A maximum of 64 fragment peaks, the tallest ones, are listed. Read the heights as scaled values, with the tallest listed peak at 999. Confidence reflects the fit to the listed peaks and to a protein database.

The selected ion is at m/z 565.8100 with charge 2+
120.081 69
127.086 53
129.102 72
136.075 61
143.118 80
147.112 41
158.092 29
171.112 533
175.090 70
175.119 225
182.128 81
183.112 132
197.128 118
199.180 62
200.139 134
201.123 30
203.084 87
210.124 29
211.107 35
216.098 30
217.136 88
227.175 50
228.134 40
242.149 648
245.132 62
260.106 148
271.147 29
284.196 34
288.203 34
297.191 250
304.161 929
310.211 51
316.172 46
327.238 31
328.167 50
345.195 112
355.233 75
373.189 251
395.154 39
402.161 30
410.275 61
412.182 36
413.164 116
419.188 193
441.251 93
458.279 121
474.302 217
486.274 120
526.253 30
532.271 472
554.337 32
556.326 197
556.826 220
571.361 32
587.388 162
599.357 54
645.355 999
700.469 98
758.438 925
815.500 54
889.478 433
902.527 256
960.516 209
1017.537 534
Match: LGAMLLLDER
Certainty: 0.90
Competing matches: none
Modified residues: none | Chemical formula: C49H87N13O15S | Monoisotopic mass: 1129.6165 Da | Precursor error: -9.8 ppm | Measured neutral mass: 1129.605 Da
Annotation: [(175.12, "y1"), (304.16, "y2"), (419.19, "y3"), (532.27, "y4"), (645.36, "y5"), (758.44, "y6"), (889.48, "y7"), (960.52, "y8"), (1017.54, "y9"), (171.11, "b2"), (242.15, "b3"), (373.19, "b4"), (486.27, "b5"), (599.36, "b6"), (158.09, "y1-NH3"), (402.16, "y3-NH3"), (143.12, "a2"), (345.20, "a4"), (458.28, "a5"), (571.36, "a6"), (175.09, "internal-AM-CO"), (199.18, "internal-LL-CO"), (203.08, "internal-AM"), (217.14, "internal-ML-CO"), (227.18, "internal-LL"), (245.13, "internal-ML"), (260.11, "internal-GAM")]

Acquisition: This sample is of Homo sapiens origin. These are HCD spectra.